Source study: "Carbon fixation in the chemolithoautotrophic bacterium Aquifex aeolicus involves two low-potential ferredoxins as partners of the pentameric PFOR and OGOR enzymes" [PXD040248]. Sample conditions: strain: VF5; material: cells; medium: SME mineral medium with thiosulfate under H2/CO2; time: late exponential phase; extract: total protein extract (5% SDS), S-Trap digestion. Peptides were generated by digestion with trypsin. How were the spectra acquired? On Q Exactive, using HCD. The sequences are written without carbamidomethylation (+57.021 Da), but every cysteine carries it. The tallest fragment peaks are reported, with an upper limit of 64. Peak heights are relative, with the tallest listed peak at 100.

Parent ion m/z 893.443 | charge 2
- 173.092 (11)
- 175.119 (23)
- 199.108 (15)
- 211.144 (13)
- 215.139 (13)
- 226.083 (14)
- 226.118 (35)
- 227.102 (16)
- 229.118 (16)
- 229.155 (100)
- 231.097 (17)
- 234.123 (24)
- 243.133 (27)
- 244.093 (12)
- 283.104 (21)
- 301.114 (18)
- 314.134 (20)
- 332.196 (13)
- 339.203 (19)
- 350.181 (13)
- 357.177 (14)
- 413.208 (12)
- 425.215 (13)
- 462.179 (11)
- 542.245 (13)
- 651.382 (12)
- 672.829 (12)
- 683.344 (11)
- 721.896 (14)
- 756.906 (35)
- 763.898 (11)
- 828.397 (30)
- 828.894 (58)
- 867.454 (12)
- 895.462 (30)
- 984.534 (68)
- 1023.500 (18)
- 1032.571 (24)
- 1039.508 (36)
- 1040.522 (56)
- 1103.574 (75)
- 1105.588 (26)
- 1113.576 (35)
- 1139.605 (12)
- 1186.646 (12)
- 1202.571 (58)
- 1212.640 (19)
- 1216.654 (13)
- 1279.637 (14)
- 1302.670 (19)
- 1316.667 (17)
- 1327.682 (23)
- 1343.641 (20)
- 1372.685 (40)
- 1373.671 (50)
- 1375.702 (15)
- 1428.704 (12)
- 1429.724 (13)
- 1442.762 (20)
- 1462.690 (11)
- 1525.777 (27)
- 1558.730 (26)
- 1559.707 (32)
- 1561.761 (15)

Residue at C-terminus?
Arginine [R].

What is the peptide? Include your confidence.
ENGIGIYGDTDLISYR (confidence 0.90)

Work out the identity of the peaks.
y1 at 175.119, b2-H2O at 226.083, b2 at 244.093, b3-H2O at 283.104, b3 at 301.114, y3 at 425.215, y5 at 651.382, y7 at 867.454, y9 at 1039.508, y10 at 1202.571, b13-H2O at 1343.641, y12 at 1372.685

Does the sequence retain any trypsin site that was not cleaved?
None.

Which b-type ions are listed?
b2 and b3.

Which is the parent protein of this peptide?
Uncharacterized protein aq_1259 (aq_1259, O67300), residues 207 to 222.